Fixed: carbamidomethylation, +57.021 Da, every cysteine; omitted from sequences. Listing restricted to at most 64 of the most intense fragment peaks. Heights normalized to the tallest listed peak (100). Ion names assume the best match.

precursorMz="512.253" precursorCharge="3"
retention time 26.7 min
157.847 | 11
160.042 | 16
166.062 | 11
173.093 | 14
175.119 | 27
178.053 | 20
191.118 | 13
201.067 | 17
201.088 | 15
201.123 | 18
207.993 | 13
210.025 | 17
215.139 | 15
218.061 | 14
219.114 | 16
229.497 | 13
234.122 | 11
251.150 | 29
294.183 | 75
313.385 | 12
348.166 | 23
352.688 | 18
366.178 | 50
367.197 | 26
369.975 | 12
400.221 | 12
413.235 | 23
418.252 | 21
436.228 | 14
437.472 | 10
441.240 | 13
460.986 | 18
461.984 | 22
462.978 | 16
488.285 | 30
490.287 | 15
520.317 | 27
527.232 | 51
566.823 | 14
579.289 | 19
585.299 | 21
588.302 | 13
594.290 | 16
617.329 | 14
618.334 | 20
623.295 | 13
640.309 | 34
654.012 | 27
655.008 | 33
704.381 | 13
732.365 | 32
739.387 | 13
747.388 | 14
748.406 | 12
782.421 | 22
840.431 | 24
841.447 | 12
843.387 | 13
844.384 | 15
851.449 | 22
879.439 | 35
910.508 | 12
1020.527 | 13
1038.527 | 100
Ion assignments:
y3 367.197
y4 527.232
y5 640.309
y6 739.387
y7 840.431
y9 1038.527
y10^2 588.302
b6^2 348.166
y5-NH3 623.295
y9-H2O 1020.527
y10-H2O^2 579.289
internal-DIH 366.178
Best candidate: MDIHPTTVICGYK (99%)
Mods: only the fixed ones
Formula: C67H107N17O20S2
Theoretical neutral mass: 1533.7320 Da
Share of listed intensity explained: 28%
Bond coverage: 7 of 12
Measured neutral mass: 1533.737 Da
Residues whose order the peaks leave open: M1-I3, P5-T6, G11-K13

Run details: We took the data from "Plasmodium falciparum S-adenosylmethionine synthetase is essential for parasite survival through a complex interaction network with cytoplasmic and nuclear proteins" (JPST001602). The peptides result from digestion with trypsin. Ions fragmented via HCD.